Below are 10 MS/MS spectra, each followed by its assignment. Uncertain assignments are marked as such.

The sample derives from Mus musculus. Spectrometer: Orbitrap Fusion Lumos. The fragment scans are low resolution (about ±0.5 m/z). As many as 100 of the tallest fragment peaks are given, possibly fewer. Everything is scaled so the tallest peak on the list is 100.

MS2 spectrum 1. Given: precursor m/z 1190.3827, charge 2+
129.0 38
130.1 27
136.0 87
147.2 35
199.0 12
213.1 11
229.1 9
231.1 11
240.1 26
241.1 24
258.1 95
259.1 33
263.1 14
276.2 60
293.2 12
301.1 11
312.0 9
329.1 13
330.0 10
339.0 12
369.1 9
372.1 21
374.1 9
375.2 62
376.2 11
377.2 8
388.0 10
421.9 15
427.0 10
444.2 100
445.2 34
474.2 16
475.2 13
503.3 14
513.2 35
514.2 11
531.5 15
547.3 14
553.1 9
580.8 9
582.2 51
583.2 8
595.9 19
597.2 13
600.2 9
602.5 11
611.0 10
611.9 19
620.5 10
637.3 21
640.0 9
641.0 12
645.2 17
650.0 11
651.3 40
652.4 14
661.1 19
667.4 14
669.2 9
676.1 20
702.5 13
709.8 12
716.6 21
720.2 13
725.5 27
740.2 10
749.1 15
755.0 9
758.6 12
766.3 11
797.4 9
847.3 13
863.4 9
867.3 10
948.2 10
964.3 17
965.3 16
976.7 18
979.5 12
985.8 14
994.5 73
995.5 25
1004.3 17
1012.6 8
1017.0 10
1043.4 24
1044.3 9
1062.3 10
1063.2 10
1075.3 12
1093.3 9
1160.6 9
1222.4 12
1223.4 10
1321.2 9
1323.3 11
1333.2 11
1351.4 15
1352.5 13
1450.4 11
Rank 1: RTADS[Phospho]S[Phospho]S[Phospho]S[Phospho]EDEEEYVVEK
Certainty: 90%
Molecular formula: C83H134N22O51P4; Share of listed intensity explained: 36%; Protein match: Chromobox protein homolog 5 (Cbx5, Q61686); Organism: Mus musculus
Fragment matches:
129.0	a1+
136.0	imm(Y)
147.2	y1+
240.1	b2-H2O+
258.1	b2+
276.2	y2+
301.1	a3+
329.1	b3+
375.2	y3+
376.2	y3+ iso1
444.2	b4+
445.2	b4+ iso1
474.2	y4+
513.2	b5-H3PO4+
514.2	b5-H3PO4+ iso1
637.3	y5+
766.3	y6+
847.3	b7-H3PO4+

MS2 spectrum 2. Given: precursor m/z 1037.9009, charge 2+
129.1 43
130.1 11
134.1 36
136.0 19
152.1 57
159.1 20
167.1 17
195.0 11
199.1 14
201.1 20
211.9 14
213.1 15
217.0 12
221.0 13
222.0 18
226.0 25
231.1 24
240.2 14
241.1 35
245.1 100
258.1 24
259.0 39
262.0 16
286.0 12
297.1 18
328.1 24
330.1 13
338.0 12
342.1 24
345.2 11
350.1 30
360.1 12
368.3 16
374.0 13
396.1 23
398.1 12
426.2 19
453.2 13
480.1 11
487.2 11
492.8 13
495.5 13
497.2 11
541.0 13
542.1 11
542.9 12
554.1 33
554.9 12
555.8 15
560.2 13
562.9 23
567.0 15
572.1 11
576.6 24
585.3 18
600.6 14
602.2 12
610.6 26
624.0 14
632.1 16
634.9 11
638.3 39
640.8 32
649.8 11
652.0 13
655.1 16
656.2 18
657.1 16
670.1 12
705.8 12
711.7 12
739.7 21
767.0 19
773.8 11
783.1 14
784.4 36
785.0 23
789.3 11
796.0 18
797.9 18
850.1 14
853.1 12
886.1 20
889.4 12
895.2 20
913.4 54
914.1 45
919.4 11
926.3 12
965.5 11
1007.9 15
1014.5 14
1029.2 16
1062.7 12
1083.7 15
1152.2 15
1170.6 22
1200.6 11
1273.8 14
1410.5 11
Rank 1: KPAQETEETS[Phospho]SQESAEED
Certainty: 70%
Other possibilities: KPAQETEETSS[Phospho]QESAEED, 20%; KPAQETEET[Phospho]SSQESAEED, 10%
Same sequence; the site is what is uncertain.
Protein match: High mobility group protein HMGI-C (Hmga2, P52927); Organism: Mus musculus
Fragment matches for the leading candidate:
134.1	y1+
226.0	b2+
297.1	b3+
554.1	b5+
638.3	b6-NH3+
784.4	b7+
913.4	b8+
1014.5	b9+
1170.6	b11-H3PO4+

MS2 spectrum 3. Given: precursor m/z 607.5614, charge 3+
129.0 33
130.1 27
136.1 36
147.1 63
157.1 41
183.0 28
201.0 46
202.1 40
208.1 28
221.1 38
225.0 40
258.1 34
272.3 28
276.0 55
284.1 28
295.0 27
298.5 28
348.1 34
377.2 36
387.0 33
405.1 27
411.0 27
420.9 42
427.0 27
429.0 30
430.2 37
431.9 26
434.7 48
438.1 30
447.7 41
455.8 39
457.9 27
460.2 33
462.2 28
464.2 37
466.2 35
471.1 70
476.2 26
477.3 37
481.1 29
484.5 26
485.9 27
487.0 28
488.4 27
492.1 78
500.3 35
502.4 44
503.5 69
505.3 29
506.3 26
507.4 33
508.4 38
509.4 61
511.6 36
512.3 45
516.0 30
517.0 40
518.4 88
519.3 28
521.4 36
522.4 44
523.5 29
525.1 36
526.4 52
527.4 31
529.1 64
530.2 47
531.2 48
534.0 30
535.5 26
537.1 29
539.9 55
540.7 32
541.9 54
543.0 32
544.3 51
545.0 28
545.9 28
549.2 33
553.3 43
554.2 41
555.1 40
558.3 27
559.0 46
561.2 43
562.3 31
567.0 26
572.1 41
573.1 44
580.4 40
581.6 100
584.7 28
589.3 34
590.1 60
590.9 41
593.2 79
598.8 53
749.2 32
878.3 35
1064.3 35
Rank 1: SNSSDAPGEESS[Phospho]SETEK
Certainty: 40%
Other possibilities: SNSSDAPGEES[Phospho]SSETEK, 35%; SNS[Phospho]SDAPGEESSSETEK, 10%
Same sequence; the site is what is uncertain.
Protein match: Nucleolar RNA helicase 2 (Ddx21, Q9JIK5); Organism: Mus musculus
Fragment matches for the leading candidate:
147.1	y1+
276.0	y2+
377.2	y3+
531.2	b11++
553.3	y9++
581.6	y10++
593.2	y5+

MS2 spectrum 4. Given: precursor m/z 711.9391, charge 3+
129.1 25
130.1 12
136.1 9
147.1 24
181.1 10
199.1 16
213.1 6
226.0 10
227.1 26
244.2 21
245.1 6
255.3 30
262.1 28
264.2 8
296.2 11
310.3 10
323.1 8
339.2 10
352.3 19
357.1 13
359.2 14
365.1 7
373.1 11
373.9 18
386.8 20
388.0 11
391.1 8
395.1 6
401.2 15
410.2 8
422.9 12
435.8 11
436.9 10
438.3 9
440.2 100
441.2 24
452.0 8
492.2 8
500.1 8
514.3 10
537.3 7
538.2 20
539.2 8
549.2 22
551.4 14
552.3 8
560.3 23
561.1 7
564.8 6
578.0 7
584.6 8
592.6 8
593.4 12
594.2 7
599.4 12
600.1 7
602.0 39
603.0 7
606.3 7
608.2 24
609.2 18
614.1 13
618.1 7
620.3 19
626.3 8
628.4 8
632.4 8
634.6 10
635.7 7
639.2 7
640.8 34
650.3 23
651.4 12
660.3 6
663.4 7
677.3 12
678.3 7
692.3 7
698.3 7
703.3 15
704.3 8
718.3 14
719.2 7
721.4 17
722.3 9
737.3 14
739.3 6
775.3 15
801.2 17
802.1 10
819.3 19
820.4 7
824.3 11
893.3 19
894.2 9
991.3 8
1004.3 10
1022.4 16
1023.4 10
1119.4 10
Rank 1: SRLT[Phospho]PTT[Phospho]PES[Phospho]SSTGTEDK
Certainty: 35%
Other possibilities: SRLT[Phospho]PT[Phospho]TPES[Phospho]SSTGTEDK, 35%; SRLT[Phospho]PTT[Phospho]PESS[Phospho]STGTEDK, 5%; SRLT[Phospho]PT[Phospho]TPESS[Phospho]STGTEDK, 5%
Same sequence; the site is what is uncertain.
Protein match: Sequestosome-1 (Sqstm1, Q64337); Organism: Mus musculus
Fragment matches for the leading candidate:
129.1	y1-H2O+
147.1	y1+
227.1	b2-NH3+
244.2	b2+
262.1	y2+
339.2	b3-H2O+
357.1	b3+
391.1	y3+
410.2	b7-H3PO4++
440.2	b4-H3PO4+
441.2	b4-H3PO4+ iso1
492.2	y4+
537.3	b5-H3PO4+
538.2	b4+
539.2	b4+ iso1
549.2	y5+
650.3	y6+
651.4	y6+ iso1
718.3	b6-H2O+
719.2	b6-H2O+ iso1
737.3	y7+
819.3	b7-H3PO4+
820.4	b7-H3PO4+ iso1
824.3	y8+
893.3	y9-H3PO4+
894.2	y9-H3PO4+ iso1
991.3	y9+
1022.4	y10-H3PO4+
1023.4	y10-H3PO4+ iso1
1119.4	y11-H3PO4+

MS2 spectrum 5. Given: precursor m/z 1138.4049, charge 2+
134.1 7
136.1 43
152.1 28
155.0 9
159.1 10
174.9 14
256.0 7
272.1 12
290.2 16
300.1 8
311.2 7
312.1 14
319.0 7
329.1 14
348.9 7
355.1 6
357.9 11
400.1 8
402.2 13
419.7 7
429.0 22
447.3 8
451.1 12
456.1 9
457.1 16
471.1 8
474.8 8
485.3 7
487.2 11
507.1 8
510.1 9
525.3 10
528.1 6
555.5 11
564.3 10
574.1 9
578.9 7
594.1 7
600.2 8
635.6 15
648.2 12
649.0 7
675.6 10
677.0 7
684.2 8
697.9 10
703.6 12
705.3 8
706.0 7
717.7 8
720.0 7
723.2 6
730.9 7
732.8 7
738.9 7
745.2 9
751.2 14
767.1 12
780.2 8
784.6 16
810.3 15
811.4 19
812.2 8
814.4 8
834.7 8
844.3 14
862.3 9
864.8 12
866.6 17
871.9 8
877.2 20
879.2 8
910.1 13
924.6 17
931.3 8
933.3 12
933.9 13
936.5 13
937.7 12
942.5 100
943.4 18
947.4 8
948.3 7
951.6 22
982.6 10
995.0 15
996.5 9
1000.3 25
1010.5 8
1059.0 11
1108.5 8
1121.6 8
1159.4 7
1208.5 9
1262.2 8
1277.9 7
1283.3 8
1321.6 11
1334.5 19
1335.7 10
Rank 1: S[Phospho]RS[Phospho]S[Phospho]SVGS[Phospho]SSSYPISSAGPR
Certainty: 30%
Other possibilities: S[Phospho]RS[Phospho]SS[Phospho]VGS[Phospho]SSSYPISSAGPR, 20%; S[Phospho]RSS[Phospho]S[Phospho]VGS[Phospho]SSSYPISSAGPR, 15%; SRS[Phospho]S[Phospho]S[Phospho]VGS[Phospho]SSSYPISSAGPR, 10%
Same sequence; the site is what is uncertain.
Fragment matches for the leading candidate:
136.1	imm(Y)
174.9	y1+
272.1	y2+
311.2	y3-H2O+
329.1	y3+
400.1	y4+
487.2	y5+
574.1	y6+
697.9	b12-H3PO4++
745.2	b5+
784.6	y8+
844.3	b6+
947.4	y9+
1121.6	y11+
1208.5	y12+
1334.5	y14-H3PO4+
1335.7	y14-H3PO4+ iso1

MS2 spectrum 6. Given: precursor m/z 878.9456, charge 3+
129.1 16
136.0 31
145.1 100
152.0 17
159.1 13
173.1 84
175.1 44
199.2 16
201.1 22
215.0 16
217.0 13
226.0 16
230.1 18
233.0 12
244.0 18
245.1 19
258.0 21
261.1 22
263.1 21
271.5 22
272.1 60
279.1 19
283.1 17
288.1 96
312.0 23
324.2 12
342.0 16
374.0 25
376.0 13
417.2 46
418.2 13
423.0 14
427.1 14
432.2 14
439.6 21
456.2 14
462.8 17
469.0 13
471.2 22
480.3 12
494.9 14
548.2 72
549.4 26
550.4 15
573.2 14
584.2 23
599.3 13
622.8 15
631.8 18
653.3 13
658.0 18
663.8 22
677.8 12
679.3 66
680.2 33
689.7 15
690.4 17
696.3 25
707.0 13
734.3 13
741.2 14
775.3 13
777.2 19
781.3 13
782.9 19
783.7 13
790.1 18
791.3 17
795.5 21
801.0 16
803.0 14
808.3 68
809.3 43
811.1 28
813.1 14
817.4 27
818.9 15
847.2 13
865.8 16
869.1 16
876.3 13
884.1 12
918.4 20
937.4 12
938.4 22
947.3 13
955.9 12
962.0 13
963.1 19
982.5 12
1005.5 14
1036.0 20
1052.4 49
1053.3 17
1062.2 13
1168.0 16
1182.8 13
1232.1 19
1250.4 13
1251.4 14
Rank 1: unassigned

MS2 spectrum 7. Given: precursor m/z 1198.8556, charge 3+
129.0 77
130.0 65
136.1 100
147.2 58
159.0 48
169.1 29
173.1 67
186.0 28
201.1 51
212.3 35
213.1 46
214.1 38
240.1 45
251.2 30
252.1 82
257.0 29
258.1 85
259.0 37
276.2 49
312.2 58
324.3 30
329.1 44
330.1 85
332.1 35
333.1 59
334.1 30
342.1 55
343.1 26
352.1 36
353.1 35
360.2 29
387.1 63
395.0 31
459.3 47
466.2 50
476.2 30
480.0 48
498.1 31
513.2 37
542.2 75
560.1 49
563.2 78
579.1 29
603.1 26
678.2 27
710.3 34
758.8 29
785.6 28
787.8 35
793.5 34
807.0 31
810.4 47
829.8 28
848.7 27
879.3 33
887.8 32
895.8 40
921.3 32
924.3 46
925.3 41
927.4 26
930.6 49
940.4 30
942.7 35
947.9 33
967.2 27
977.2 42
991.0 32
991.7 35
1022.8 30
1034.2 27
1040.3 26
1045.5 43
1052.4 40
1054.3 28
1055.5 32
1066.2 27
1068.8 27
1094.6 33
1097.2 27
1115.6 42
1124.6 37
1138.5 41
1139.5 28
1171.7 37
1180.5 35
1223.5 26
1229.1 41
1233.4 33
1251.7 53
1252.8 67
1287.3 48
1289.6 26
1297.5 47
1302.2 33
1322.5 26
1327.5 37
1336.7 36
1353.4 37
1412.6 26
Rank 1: SLEETLHNVDLSS[Phospho]DDELPRDEEALEDSAEEK
Certainty: 80%
Other possibilities: SLEETLHNVDLS[Phospho]SDDELPRDEEALEDSAEEK, 20%
Same sequence; the site is what is uncertain.
Protein match: Caveolae-associated protein 2 (Cavin2, Q63918); Organism: Mus musculus
Fragment matches for the leading candidate:
147.2	y1+
173.1	a2+
201.1	b2+
276.2	y2+
330.1	b3+
459.3	b4+
476.2	y4+
560.1	b5+
563.2	y5+
678.2	y6+
810.4	b7+
930.6	y16++
940.4	b17-H3PO4++
1045.5	y18++
1124.6	b20-H3PO4++
1138.5	b10+
1139.5	b10+ iso1
1223.5	a11+
1229.1	y21++
1251.7	b11+
1412.6	y25-H3PO4++

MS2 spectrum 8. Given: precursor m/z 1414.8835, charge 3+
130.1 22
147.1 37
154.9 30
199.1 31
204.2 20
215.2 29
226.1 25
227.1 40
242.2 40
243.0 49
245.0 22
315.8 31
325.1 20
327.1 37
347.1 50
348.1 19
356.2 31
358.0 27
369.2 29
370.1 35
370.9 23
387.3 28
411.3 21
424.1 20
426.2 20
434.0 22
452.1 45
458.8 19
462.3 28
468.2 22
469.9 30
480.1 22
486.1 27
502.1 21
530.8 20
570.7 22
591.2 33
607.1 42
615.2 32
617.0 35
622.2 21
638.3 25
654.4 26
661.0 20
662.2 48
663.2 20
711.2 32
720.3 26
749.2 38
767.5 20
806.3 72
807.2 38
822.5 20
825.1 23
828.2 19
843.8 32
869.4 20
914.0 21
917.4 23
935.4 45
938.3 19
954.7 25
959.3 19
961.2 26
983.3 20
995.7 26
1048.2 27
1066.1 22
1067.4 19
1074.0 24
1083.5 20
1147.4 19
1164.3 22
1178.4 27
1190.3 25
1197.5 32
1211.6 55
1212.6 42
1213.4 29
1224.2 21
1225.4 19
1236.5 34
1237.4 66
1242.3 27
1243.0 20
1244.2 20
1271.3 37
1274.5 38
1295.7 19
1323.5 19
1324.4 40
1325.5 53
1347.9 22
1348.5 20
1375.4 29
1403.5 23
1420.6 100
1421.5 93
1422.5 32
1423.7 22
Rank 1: LEDQMQEDREEGS[Phospho]FTEGLS[Phospho]EAS[Phospho]LPSGLMEGSAEDAEK as its M+1 isotope
Certainty: 40%
Other possibilities: LEDQMQEDREEGSFT[Phospho]EGLS[Phospho]EAS[Phospho]LPSGLMEGSAEDAEK as its M+1 isotope, 30%; LEDQMQEDREEGS[Phospho]FT[Phospho]EGLS[Phospho]EASLPSGLMEGSAEDAEK as its M+1 isotope, 15%; LEDQMQEDREEGS[Phospho]FT[Phospho]EGLSEAS[Phospho]LPSGLMEGSAEDAEK as its M+1 isotope, 10%
Same sequence; the site is what is uncertain.
Protein match: Caveolae-associated protein 2 (Cavin2, Q63918); Organism: Mus musculus
Fragment matches for the leading candidate:
147.1	y1+
243.0	b2+
347.1	y3+
358.0	b3+
462.3	y4+
468.2	b4-H2O+ or y9++
486.1	b4+
591.2	y5+
662.2	y6+
663.2	y6+ iso1
749.2	y7+
767.5	y15++
806.3	y8+
807.2	y8+ iso1
917.4	y9-H2O+
935.4	y9+
938.3	b15++
1236.5	y12+
1271.3	b21++
1274.5	b10+
1323.5	y13+
1420.6	y14+
1421.5	y14+ iso1

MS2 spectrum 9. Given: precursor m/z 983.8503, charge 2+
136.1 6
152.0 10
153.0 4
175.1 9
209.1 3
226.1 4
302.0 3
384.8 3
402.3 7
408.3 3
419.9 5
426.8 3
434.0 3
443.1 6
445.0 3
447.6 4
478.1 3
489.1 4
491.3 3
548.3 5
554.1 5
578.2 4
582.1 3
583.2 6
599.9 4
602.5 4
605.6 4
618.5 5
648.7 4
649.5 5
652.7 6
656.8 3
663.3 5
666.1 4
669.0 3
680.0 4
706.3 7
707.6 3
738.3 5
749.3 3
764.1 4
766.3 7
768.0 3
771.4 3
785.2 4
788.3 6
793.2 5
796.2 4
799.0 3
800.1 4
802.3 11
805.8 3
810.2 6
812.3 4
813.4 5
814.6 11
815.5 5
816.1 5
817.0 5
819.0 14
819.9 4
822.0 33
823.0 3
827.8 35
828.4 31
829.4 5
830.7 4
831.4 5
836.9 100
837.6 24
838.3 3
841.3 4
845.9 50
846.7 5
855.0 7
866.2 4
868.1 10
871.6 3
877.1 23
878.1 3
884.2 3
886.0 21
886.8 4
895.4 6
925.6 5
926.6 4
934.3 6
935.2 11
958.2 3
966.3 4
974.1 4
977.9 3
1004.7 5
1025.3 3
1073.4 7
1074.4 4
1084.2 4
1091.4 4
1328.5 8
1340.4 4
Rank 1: S[Phospho]RTGS[Phospho]ESS[Phospho]QTGASATSGR
Certainty: 15%
Other possibilities: SRTGSES[Phospho]S[Phospho]QT[Phospho]GASATSGR, 10%; S[Phospho]RT[Phospho]GSESS[Phospho]QTGASATSGR, 10%; S[Phospho]RTGSES[Phospho]S[Phospho]QTGASATSGR, 10%
Same sequence; the site is what is uncertain.
Fragment matches for the leading candidate:
175.1	y1+
226.1	b2-H3PO4+
491.3	y5+
578.2	y6+
706.3	y8+
819.0	b16-H3PO4++
822.0	y16++
868.1	b16++
934.3	b8-H3PO4+
1091.4	y12-H3PO4+

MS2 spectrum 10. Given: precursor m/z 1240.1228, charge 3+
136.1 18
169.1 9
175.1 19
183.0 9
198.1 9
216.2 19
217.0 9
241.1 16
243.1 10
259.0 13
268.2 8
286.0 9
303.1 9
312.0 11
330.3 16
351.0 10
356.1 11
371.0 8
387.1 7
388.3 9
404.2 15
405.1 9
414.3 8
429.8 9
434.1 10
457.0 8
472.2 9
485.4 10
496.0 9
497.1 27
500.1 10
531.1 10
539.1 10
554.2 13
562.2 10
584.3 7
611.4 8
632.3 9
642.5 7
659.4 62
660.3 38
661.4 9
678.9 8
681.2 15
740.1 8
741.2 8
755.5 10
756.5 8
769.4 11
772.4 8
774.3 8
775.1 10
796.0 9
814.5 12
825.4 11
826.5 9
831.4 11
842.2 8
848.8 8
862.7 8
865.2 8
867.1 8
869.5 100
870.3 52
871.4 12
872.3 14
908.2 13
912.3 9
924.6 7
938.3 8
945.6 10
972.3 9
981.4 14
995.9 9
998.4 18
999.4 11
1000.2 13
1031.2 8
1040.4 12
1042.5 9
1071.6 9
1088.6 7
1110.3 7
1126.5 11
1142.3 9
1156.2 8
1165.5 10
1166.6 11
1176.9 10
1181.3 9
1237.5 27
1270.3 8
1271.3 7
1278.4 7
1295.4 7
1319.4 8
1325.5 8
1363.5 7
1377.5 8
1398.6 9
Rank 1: not identified